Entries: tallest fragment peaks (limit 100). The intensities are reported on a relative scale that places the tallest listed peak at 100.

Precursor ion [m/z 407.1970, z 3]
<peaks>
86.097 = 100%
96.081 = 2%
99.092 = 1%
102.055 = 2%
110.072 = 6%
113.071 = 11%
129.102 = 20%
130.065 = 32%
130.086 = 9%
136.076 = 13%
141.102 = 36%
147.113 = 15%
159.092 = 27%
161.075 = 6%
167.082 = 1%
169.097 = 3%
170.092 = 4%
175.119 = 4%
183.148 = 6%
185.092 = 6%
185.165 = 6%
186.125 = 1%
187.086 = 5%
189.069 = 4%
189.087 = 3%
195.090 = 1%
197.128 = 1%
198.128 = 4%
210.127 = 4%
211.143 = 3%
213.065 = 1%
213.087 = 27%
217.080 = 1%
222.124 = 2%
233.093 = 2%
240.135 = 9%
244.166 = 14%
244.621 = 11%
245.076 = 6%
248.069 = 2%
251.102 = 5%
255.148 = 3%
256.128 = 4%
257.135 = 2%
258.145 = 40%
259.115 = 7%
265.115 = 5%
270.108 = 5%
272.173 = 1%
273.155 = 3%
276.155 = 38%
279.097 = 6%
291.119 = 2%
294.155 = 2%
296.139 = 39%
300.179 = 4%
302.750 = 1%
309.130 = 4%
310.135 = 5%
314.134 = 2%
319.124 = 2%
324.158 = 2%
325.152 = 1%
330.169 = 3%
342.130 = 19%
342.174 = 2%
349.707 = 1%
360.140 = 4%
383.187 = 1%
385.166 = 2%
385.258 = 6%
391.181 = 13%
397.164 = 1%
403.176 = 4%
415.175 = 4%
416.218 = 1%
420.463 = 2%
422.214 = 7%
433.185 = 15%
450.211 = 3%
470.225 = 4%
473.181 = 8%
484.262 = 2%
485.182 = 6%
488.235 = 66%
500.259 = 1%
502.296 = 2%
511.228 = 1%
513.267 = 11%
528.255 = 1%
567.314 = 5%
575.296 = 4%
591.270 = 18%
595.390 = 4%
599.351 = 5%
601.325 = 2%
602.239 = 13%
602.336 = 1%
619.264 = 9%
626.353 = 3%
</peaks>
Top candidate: K[Carbamidomethyl]SC[Carbamidomethyl]WIPDEK (50%) or [Carbamidomethyl]-KSC[Carbamidomethyl]WIPDEK (40%)
Positional isomers that this scan does not fully resolve.
Interpreted peaks for the first candidate:
y1 147.11
y2 276.16
y3 391.18
y4 488.24
y4^2 244.62
b2 273.16
b3 433.19
b4 619.26
b4^2 310.14
y1-H2O 129.10
y1-NH3 130.09
y2-H2O 258.15
y4-H2O 470.23
b2-H2O 255.15
b2-NH3 256.13
b3-H2O 415.18
b4-NH3 602.24
a4 591.27
int. IP-CO 183.15
int. PD-CO 185.09
int. IP 211.14
int. PD 213.09
int. DE-CO 217.08
int. DE 245.08
int. SC[Carbamidomethyl] 248.07
int. PDE 342.13
imm(L/I) 86.10
imm(E) 102.06
imm(W) 159.09

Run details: The sample comes from Drosophila melanogaster. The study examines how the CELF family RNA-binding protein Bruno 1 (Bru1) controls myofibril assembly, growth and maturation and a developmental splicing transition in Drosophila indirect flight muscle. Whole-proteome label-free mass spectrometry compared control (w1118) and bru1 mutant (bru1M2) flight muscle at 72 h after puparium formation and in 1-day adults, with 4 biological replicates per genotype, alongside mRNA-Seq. The sample: material: flight muscle. Protease: trypsin. Setup: Q Exactive HF, HCD.